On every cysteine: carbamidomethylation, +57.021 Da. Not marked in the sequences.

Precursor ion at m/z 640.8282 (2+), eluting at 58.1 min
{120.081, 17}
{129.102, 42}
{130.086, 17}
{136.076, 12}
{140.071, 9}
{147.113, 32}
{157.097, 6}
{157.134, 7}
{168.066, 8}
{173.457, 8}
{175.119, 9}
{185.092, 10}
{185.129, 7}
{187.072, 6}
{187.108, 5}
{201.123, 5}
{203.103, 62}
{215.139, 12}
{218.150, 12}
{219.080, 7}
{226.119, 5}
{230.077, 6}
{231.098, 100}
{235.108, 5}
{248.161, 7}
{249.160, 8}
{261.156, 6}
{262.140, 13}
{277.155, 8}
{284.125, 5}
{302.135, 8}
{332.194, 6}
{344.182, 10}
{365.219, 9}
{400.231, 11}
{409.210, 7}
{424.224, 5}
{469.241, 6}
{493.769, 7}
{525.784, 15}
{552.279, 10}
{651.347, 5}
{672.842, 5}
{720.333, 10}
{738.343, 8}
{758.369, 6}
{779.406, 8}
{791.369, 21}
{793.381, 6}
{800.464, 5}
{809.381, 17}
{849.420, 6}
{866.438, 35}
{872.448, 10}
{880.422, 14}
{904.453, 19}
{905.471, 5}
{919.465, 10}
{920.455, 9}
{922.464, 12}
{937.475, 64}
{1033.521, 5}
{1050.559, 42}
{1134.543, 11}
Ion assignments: 120.081 -> imm. F, 129.102 -> y1-H2O, 130.086 -> y1-NH3, 147.113 -> y1, 157.134 -> internal-IA-CO, 185.129 -> internal-IA, 187.108 -> internal-SV, 203.103 -> a2, 231.098 -> b2, 262.140 -> y2, 344.182 -> b3, 409.210 -> y3, 469.241 -> y8++, 525.784 -> y9++, 779.406 -> y6, 866.438 -> y7, 872.448 -> b8, 919.465 -> y8-H2O, 920.455 -> y8-NH3, 937.475 -> y8, 1050.559 -> y9, 1134.543 -> b10
Shortlist:
  TEIASVRDFDK: 99%
Modified residues: none; Molecular formula: C55H89N15O20; Calculated mass: 1279.6408 Da; Precursor mass error: +0.8 ppm; Share of listed intensity explained: 60%; Bonds covered: 7 of 10; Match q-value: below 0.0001; From protein: Polysaccharide biosynthesis protein (cap5D, D5RFH5); Taxon: Fusobacterium nucleatum

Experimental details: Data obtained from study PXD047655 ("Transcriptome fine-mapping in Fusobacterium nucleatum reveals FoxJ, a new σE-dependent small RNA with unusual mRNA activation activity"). The sample is from Fusobacterium nucleatum subsp. nucleatum ATCC 23726. Recorded for this sample: strain: ATCC 23726; material: cells; genome: NZ_CP028109.1. Cleaved with trypsin. The instrument was Orbitrap Fusion, and the fragmentation method was HCD.